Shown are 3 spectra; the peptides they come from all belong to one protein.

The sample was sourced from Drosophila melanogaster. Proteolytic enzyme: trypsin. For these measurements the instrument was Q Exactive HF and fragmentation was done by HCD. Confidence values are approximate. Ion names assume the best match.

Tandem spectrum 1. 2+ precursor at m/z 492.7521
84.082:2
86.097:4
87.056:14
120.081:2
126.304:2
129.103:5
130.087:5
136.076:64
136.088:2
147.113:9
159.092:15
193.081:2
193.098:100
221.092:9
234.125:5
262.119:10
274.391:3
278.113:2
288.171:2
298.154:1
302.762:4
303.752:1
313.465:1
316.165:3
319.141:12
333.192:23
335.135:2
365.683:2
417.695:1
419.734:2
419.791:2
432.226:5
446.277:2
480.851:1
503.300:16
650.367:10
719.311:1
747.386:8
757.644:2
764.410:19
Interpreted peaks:
193.098,a2
136.076,Y immonium
333.192,y2
764.410,y6
503.300,y4
159.092,W immonium
87.056,N immonium
319.141,internal NFG
650.367,y5
262.119,internal NF
221.092,b2
147.113,y1
747.386,y6-NH3
432.226,internal NFGL
130.087,y1-NH3
234.125,internal NF-CO
129.103,y1-H2O
86.097,L/I immonium
316.165,y2-NH3
84.082,K-NH3 immonium
120.081,F immonium
446.277,y3
278.113,internal YN
335.135,b3
Best hit: GYNFGLWK
Confidence in the match: 99%
Lower-ranked matches: none in contention

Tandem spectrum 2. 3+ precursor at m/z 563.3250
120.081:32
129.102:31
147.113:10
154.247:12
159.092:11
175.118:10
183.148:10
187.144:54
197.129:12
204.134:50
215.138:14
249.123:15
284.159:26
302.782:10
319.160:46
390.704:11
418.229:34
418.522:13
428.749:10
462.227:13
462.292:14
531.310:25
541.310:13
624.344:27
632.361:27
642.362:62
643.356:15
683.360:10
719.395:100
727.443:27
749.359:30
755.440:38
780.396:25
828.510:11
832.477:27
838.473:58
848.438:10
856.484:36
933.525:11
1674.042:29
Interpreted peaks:
719.395,y7
642.362,b6
838.473,b8-H2O
187.144,internal TL-CO
204.134,y2
319.160,y3
755.440,b7
856.484,b8
418.229,y4
129.102,y1-H2O
727.443,a7
832.477,y8
632.361,y6
624.344,b6-H2O
531.310,y5
215.138,internal TL
541.310,b5
197.129,internal TL-H2O
933.525,y9
147.113,y1
428.749,b8++
Best hit: LRDGVTLTLSTLVDGK
Confidence in the match: 99%
Lower-ranked matches: none in contention

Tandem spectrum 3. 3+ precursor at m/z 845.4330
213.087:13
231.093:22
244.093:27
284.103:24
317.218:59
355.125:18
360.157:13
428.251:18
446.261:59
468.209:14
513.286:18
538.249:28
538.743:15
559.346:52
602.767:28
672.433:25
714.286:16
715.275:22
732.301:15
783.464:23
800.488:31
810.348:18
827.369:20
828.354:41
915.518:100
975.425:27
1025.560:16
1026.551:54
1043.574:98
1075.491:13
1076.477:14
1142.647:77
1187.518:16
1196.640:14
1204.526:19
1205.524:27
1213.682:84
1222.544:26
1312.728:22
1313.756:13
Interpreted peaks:
915.518,y8
1043.574,y9
1213.682,y11
1142.647,y10
446.261,y4
317.218,y3
1026.551,y9-NH3
559.346,y5
828.354,b7-NH3
800.488,y7
975.425,b8-NH3
244.093,internal QD
1205.524,b10-NH3
1222.544,b10
672.433,y6
284.103,b2-NH3
783.464,y7-NH3
715.275,b6-NH3
827.369,b7-H2O
1204.526,b10-H2O
428.251,y4-H2O
513.286,y9-H2O++
714.286,b6-H2O
1025.560,y9-H2O
732.301,b6
1076.477,b9-NH3
1196.640,y11-NH3
1075.491,b9-H2O
Best hit: WNTDNTLFTEVAVQDQLLEGLK
Confidence in the match: 99%
Lower-ranked matches: none in contention

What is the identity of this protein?
Voltage-dependent anion-selective channel (porin, Q94920).

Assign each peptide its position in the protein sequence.
GYNFGLWK (20-27), WNTDNTLFTEVAVQDQLLEGLK (74-95), LRDGVTLTLSTLVDGK (250-265).

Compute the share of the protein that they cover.
They cover 16% of the protein, 46 of its 282 residues.